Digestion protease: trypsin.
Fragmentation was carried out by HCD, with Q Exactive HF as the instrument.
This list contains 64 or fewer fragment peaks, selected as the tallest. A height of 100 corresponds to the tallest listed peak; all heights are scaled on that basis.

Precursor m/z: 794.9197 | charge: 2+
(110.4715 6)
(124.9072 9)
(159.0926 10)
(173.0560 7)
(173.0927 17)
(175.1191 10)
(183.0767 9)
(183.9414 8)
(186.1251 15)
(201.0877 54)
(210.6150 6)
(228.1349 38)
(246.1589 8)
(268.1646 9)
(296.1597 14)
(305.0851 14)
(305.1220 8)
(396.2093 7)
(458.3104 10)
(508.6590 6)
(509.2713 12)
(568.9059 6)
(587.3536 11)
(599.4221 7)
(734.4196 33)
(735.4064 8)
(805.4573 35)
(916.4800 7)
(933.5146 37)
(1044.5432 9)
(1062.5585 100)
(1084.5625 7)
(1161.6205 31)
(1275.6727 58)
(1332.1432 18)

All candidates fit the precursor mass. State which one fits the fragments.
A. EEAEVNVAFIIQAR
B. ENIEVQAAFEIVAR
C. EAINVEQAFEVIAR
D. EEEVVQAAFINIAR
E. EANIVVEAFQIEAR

C, sequence EAINVEQAFEVIAR. Matched b and y ion counts: 2 for A, 6 for B, 11 for C, 2 for D and 5 for E.

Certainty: high, 99%
Peak annotations: [(175.1191, "y1"), (246.1589, "y2"), (458.3104, "y4"), (587.3536, "y5"), (734.4196, "y6"), (805.4573, "y7"), (933.5146, "y8"), (1062.5585, "y9"), (1161.6205, "y10"), (1275.6727, "y11"), (201.0877, "b2"), (916.4800, "y8-NH3"), (1044.5432, "y9-H2O"), (183.0767, "b2-H2O"), (296.1597, "b3-H2O"), (509.2713, "b5-H2O"), (173.0927, "a2"), (228.1349, "int IN")]